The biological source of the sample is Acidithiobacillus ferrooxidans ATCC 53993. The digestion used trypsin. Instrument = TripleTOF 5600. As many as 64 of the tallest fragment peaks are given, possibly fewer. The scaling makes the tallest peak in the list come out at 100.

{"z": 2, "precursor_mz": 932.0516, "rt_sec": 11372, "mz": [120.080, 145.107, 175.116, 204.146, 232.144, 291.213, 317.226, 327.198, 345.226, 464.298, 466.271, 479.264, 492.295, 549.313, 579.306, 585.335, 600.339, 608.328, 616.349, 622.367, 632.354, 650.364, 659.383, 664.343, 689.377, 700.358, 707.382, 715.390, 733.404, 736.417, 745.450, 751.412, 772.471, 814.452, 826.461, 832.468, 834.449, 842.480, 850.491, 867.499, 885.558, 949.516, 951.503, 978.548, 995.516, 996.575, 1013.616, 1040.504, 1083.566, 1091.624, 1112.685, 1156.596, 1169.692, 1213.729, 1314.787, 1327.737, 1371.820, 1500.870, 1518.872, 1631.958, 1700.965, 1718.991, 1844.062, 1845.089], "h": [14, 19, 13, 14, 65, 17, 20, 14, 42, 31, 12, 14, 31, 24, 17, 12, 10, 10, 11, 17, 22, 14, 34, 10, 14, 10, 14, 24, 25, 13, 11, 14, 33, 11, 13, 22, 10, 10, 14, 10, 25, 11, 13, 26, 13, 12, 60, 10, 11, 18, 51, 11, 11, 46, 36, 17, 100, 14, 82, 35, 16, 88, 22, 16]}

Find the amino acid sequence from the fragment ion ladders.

The precursor has m/z 932.0516 and charge 2+, which gives a neutral mass of 1862.089 Da.

y ladder (C-terminus first), start = water + proton (19.018):
y1 175.116: +156.098 = R
y 659.383: +484.267 = an unread stretch
y 772.471: +113.088 = L/I
y 885.558: +113.087 = L/I
y 1013.616: +128.058 = Q
y 1112.685: +99.069 = V
y 1213.729: +101.044 = T
y 1314.787: +101.058 = T
y 1371.820: +57.033 = G
y 1518.872: +147.052 = F
y 1631.958: +113.086 = L/I
Subtracting the last y ion from MH+: 231.14 = S with the terminal +144.10

The b ions, taken from the N-terminus, build up from a proton (1.007):
b1 232.144: +231.137 = S with the terminal +144.10
b2 345.226: +113.082 = L/I
b3 492.295: +147.069 = F
b4 549.313: +57.018 = G
b5 650.364: +101.051 = T
b6 751.412: +101.048 = T
b7 850.491: +99.079 = V
b8 978.548: +128.057 = Q
b9 1091.624: +113.076 = L/I

So far the sequence reads [iTRAQ4plex]-SLFGTTVQLL[484.267]R, with masses in place of the unread parts. L stands for leucine or isoleucine, which have the same mass.

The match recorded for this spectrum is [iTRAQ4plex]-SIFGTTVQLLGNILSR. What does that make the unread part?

484.267 = GNILS (calculated 484.265)
Total: 1862.075 Da calculated, 1862.089 Da from the precursor.

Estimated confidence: 99%
Fragment assignments: 175.116 = y1, 659.383 = y6, 772.471 = y7, 885.558 = y8, 1013.616 = y9, 1112.685 = y10, 1213.729 = y11, 1314.787 = y12, 1371.820 = y13, 1518.872 = y14, 1631.958 = y15, 232.144 = b1, 345.226 = b2, 492.295 = b3, 549.313 = b4, 650.364 = b5, 751.412 = b6, 850.491 = b7, 978.548 = b8, 1091.624 = b9, 585.335 = y5-17, 996.575 = y9-17, 1500.870 = y14-18, 632.354 = b5-18, 733.404 = b6-18, 832.468 = b7-18, 204.146 = a1, 317.226 = a2, 464.298 = a3, 622.367 = a5, 120.080 = imm. F